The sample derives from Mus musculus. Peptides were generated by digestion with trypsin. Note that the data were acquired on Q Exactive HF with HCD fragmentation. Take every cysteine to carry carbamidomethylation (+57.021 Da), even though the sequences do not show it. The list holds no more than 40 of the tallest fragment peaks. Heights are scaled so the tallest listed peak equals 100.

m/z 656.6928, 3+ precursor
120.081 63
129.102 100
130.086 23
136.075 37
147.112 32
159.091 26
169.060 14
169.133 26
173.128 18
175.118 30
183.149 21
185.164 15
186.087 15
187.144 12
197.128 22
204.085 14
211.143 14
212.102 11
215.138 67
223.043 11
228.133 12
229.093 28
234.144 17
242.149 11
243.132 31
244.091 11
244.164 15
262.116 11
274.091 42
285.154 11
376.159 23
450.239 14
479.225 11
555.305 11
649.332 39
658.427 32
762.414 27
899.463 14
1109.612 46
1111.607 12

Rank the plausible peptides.
IENNFLKPLHIGLNMSK (prob. 99%)

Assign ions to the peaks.
120.081 is imm F; 129.102 is y_1-H2O; 130.086 is y_1-NH3; 147.112 is y_1; 183.149 is int. PL-CO; 211.143 is int. PL; 215.138 is a_2; 228.133 is int. LN; 229.093 is int. NN; 234.144 is y_2; 243.132 is b_2; 244.091 is int. EN; 262.116 is int. NF; 285.154 is int. GLN; 376.159 is int. NNF; 450.239 is y_8++; 479.225 is y_4; 555.305 is y_10++; 649.332 is y_6; 762.414 is y_7; 899.463 is y_8; 1109.612 is y_10

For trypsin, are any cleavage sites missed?
No missed sites.

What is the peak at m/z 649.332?
Ion: y_6. m/z: 649.332. Corresponds to the last 6 residues (GLNMSK), charge 1+.

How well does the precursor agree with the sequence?
Referenced to the computed m/z of 656.6960, the error is -4.9 ppm.